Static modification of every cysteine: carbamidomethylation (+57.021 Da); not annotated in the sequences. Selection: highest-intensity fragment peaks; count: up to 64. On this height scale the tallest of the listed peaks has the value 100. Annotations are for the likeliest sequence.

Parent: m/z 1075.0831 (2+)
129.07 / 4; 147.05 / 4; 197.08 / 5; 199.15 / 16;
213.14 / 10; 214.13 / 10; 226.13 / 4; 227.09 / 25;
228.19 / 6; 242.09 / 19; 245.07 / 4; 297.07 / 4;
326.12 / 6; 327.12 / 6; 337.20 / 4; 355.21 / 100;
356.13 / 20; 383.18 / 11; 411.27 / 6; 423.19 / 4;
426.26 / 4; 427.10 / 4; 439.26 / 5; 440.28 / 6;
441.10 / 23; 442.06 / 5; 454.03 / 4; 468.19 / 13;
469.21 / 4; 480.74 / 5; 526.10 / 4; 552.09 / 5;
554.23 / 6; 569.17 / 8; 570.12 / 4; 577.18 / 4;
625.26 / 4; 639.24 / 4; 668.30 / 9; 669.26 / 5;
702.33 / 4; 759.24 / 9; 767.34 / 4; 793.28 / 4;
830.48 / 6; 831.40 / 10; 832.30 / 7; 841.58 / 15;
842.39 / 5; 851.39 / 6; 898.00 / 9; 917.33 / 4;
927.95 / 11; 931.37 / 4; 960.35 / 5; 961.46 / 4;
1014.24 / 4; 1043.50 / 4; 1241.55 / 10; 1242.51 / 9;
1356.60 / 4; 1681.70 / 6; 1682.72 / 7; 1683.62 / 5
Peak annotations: y1 (147.05), y3 (441.10), y4 (569.17), y5 (668.30), y6 (831.40), y8 (1043.50), y10 (1241.55), y11 (1356.60), y14 (1681.70), y14++ (841.58), y15++ (898.00), b2 (227.09), b3 (355.21), b4 (468.19), y1-H2O (129.07), y3-H2O (423.19), y4-NH3 (552.09), b3-H2O (337.20), a2 (199.15), a3 (327.12), a4 (440.28), b3 iso1 (356.13), y3 iso1 (442.06), b4 iso1 (469.21), y4 iso1 (570.12), y5 iso1 (669.26), y6 iso1 (832.30), y10 iso1 (1242.51), y14 iso1 (1682.72)
Suggested sequence: LLQLPDIDPTLVYVQYMK [firm, 99%]
Formula: C101H161N21O28S
Calculated mass: 2148.1541 Da

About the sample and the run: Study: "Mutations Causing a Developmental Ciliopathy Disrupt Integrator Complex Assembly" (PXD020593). The study's record names Drosophila melanogaster and Homo sapiens. The sample: strain: S2. The peptides result from digestion with trypsin. Source instrument: Orbitrap Fusion. Low-resolution MS/MS; allow 0.5 m/z on fragment masses.